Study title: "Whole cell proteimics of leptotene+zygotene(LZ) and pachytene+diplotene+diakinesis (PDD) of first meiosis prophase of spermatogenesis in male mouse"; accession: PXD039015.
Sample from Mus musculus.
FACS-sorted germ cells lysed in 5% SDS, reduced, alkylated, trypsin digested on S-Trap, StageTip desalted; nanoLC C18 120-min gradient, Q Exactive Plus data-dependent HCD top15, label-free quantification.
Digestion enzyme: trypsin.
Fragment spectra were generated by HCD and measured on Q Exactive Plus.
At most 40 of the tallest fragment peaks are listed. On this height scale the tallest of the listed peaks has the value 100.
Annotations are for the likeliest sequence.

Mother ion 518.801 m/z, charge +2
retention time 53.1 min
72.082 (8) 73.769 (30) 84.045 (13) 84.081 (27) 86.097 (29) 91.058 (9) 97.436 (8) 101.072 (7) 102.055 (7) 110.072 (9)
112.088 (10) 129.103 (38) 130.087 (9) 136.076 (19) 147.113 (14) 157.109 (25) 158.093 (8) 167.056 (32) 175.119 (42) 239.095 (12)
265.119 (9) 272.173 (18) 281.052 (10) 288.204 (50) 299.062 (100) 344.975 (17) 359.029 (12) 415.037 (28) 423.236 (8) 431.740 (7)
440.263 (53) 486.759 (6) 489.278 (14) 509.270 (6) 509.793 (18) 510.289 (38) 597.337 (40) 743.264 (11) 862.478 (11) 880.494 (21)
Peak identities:
- y_1, 175.119
- y_4, 440.263
- y_8, 880.494
- b_5, 597.337
- b_8, 862.478
- b_8(2+), 431.740
- y_1-18, 157.109
- y_1-17, 158.093
- y_4-17, 423.236
- p-18(2+), 509.793
- p-17(2+), 510.289
- E-18 immonium, 84.045
- L/I immonium, 86.097
- E immonium, 102.055
- R-17 immonium, 112.088
Best candidate: RPLTEPPAR [probable, 90%]
Modified residues: none
Explained intensity: 40%
Bonds covered: 3 of 8
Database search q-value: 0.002
Protein: UBX domain-containing protein 7 (Ubxn7, Q6P5G6)
Residues: 342-350
Taxon: Mus musculus